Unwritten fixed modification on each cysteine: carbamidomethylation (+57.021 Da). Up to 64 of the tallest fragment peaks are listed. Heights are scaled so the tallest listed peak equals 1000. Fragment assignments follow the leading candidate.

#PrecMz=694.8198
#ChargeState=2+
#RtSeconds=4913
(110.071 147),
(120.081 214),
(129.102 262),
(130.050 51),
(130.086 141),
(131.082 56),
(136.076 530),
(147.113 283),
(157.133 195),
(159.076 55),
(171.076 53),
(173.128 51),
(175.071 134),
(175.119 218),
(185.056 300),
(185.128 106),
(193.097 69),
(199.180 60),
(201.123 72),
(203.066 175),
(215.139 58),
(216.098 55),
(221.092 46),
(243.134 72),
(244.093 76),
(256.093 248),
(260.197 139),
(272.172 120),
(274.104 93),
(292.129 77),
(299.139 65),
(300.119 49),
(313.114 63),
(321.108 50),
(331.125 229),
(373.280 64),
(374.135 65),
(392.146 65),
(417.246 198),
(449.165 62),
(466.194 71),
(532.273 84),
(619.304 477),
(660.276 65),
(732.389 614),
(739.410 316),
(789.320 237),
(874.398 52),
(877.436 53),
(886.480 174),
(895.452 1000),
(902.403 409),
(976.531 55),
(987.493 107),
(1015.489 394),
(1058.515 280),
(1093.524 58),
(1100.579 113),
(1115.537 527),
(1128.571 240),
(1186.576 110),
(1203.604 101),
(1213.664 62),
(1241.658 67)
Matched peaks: 175.119 (y1+ +R) | 417.246 (y3+ +LE) | 532.273 (y4+ +D) | 619.304 (y5+ +S) | 732.389 (y6+ +L) | 895.452 (y7+ +Y) | 1058.515 (y8+ +Y) | 1115.537 (y9+ +G) | 1186.576 (y10+ +A) | 203.066 (b2+ +DS) | 274.104 (b3+ +A) | 331.125 (b4+ +G) | 877.436 (y7-H2O+) | 185.056 (b2-H2O+) | 256.093 (b3-H2O+) | 313.114 (b4-H2O+) | 175.071 (a2+) | 131.082 (SA-CO internal) | 159.076 (SA internal) | 173.128 (LS-CO internal) | 193.097 (GY-CO internal) | 201.123 (LS internal) | 215.139 (LE-CO internal) | 216.098 (SAG internal) | 221.092 (GY internal) | 243.134 (LE internal) | 292.129 (AGY internal) | 136.076 (Y immonium)
Candidate: DSAGYYLSDLER [0.99]
Chemical formula: C60H89N15O23
Calculated mass: 1387.6256 Da
Precursor mass error: -0.4 ppm
Matched intensity: 55%
Bonds covered: 9 of 11
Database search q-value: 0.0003
Neutral mass: 1387.625 Da
Termini: one end was not made by the enzyme
Order not shown by the fragments: D1-S2, L10-E11

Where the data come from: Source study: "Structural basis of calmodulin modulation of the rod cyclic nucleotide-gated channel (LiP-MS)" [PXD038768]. The sample was prepared from Bos taurus. The proteins were cleaved with trypsin. Acquired on Orbitrap Exploris 480 with HCD.